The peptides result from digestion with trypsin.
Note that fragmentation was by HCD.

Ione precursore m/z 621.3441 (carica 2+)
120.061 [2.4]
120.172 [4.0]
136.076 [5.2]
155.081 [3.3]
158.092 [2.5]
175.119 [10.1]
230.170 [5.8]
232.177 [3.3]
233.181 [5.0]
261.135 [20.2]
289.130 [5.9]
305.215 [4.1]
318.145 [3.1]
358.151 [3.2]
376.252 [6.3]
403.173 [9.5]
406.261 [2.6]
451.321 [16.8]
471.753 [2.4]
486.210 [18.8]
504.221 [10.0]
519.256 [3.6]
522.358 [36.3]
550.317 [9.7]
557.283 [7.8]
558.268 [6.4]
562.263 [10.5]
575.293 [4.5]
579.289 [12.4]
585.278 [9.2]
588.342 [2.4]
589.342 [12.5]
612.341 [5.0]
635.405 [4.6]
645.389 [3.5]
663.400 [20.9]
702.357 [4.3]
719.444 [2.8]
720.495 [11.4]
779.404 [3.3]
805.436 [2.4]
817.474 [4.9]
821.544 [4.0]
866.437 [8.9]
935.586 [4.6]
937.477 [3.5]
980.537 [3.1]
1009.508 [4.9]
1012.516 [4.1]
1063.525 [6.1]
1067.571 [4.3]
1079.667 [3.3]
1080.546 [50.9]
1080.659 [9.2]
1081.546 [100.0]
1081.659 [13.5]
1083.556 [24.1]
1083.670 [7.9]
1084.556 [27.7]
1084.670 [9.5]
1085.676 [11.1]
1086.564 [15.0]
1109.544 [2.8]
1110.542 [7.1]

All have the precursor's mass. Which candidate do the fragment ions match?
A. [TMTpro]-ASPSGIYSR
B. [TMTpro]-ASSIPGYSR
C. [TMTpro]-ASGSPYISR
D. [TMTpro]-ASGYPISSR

The answer is [TMTpro]-ASSIPGYSR, option B.

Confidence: 99%
Peak labels: 175.12 -> y1, 579.29 -> y5, 779.40 -> y7, 866.44 -> y8, 376.25 -> b1, 550.32 -> b3, 663.40 -> b4, 817.47 -> b6, 980.54 -> b7, 1067.57 -> b8, 158.09 -> y1-NH3, 562.26 -> y5-NH3, 645.39 -> b4-H2O, 635.41 -> a4, 612.34 -> precursor-H2O 2+, 136.08 -> Imm-Y, 305.22 -> intact tag